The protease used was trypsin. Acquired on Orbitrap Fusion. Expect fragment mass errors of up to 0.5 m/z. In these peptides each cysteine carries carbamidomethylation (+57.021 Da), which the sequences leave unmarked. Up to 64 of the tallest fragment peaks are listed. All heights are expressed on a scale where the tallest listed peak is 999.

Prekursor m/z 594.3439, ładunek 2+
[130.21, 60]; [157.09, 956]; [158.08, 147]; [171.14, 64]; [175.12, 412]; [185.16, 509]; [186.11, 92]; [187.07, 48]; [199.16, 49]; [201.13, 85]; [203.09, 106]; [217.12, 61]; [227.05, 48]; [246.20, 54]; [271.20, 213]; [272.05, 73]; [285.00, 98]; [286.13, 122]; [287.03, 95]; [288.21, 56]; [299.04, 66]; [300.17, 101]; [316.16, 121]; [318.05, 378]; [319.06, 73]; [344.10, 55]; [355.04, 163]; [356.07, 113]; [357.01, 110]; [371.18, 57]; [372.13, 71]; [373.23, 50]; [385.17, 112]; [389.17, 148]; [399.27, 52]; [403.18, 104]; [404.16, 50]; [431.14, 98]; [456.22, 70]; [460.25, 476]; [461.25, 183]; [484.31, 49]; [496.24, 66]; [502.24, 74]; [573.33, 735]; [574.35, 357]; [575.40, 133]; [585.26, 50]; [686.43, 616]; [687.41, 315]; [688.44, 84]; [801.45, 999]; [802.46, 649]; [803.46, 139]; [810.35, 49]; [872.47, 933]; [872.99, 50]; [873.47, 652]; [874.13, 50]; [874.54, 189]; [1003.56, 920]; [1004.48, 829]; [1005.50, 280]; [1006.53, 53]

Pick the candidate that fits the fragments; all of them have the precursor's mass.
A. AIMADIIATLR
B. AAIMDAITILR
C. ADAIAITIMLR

(A)
Matched b and y fragment ions: 14 for A, 7 for B and 4 for C.

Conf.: very strong
Ion assignments: 801.45 y7+, 157.09 a2+ or y1-H2O+, 872.47 y8+, 1003.56 y9+, 573.33 y5+, 802.46 y7+ iso1, 686.43 y6+, 185.16 b2+, 460.25 y4+, 175.12 y1+, 574.35 y5+ iso1, 687.41 y6+ iso1, 271.20 y2-NH3+, 461.25 y4+ iso1, 389.17 y3+, 316.16 b3+, 502.24 b5+, 372.13 y3-NH3+, 371.18 y3-H2O+, 585.26 parent-H2O++, 484.31 b5-H2O+